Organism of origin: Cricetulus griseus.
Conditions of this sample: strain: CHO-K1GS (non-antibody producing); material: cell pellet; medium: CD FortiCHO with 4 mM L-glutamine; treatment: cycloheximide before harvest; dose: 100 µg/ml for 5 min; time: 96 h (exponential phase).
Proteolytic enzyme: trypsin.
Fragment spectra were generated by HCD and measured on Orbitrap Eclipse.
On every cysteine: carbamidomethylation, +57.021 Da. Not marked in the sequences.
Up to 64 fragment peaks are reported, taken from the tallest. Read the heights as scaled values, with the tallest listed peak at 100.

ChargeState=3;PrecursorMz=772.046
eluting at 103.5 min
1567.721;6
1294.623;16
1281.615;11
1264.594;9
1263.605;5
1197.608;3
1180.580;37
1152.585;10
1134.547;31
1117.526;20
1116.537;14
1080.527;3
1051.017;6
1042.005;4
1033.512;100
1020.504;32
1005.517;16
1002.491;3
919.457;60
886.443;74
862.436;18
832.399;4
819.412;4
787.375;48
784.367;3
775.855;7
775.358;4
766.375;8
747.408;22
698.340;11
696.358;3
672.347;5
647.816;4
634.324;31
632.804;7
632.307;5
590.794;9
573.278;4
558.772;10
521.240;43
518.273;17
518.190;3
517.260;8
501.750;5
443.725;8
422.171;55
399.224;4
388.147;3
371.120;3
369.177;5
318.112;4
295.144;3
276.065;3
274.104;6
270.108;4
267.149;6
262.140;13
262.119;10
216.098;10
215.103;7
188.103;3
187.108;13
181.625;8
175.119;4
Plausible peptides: {"DVFRPGDVFFNTGDLLVCDK": "99%"}
Modified residues: only the fixed ones | Intensity explained: 95% | Bonds covered: 15 of 19 | Measured neutral mass: 2313.116 Da | Order not fixed by the main ion series: D1-V2, F3-R4, P5-G6, D19-K20
Fragment ions:
187.108 → a2
188.103 → internal NT-CO
215.103 → b2
216.098 → internal NT
262.119 → internal FN
262.140 → y2
267.149 → internal FF-CO
270.108 → internal PGD
274.104 → internal TGD
276.065 → internal CD
295.144 → internal FF
369.177 → internal PGDV
388.147 → internal NTGD
399.224 → internal GDLL
422.171 → y3
443.725 → b8 2+
501.750 → y9-H2O 2+
517.260 → b9 2+
518.273 → b4
521.240 → y4
558.772 → y10-H2O 2+
590.794 → b10 2+
632.307 → y11-H2O 2+
632.804 → y11-NH3 2+
634.324 → y5
647.816 → b11 2+
672.347 → b6
698.340 → b12 2+
747.408 → y6
766.375 → parent-NH3 3+
775.358 → b14-H2O 2+
775.855 → b14-NH3 2+
784.367 → b14 2+
787.375 → b7
832.399 → b15-NH3 2+
862.436 → y7
886.443 → b8
919.457 → y8
1002.491 → y9-H2O
1005.517 → a9
1020.504 → y9
1033.512 → b9
1042.005 → y18-NH3 2+
1116.537 → y10-H2O
1117.526 → y10-NH3
1134.547 → y10
1152.585 → a10
1180.580 → b10
1263.605 → y11-H2O
1264.594 → y11-NH3
1281.615 → y11
1294.623 → b11
1567.721 → b14